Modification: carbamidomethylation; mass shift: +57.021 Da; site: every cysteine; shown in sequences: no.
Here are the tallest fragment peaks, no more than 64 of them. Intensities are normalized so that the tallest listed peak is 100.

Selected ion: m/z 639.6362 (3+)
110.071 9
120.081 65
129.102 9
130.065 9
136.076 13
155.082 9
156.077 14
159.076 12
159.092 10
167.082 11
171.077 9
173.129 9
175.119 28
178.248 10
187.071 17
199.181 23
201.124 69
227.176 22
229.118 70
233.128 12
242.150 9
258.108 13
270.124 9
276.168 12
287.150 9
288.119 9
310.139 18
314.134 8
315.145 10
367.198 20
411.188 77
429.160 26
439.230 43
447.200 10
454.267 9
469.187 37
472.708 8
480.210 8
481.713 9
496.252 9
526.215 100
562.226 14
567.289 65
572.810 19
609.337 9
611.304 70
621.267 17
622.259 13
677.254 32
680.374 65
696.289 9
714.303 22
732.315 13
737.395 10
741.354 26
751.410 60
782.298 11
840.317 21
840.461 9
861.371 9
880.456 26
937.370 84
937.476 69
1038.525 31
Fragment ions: 175.119 [y1] | 276.168 [y2] | 439.230 [y3] | 567.289 [y4] | 680.374 [y5] | 751.410 [y6] | 880.456 [y7] | 937.476 [y8] | 1038.525 [y9] | 315.145 [b2] | 732.315 [b7] | 429.160 [b3-NH3] | 714.303 [b7-H2O] | 861.371 [b8-H2O] | 287.150 [a2] | 258.108 [internal-GEA] | 288.119 [internal-TGE] | 120.081 [imm(F)] | 136.076 [imm(Y)] | 159.092 [imm(W)]
Candidate sequences:
#1 QWMAGGTFTGEALQYTR [99%]
Mods: none; Theoretical neutral mass: 1915.8887 Da; Intensity explained: 38%; Bonds covered: 11 of 16; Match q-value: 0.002; Protein: Collagen alpha-1(VI) chain (COL6A1, P12109); Organism: Homo sapiens; Precursor neutral mass: 1915.887 Da; Peptide ends: one end was not made by the enzyme; Residues the ladder does not order: Q1-W2, M3-T7

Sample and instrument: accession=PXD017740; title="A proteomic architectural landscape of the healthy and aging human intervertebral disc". The sample was prepared from Homo sapiens. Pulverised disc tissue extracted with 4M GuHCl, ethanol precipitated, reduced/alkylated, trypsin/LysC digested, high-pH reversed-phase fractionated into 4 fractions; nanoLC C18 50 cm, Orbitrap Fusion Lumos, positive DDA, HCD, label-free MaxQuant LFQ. Experimental condition: material: intervertebral disc; extract: 4M guanidine hydrochloride extract, tryptic peptides; fraction: high pH reversed-phase fraction 2. Proteolytic enzyme: trypsin. The mass spectrometer used was Orbitrap Fusion Lumos, with HCD as the fragmentation method.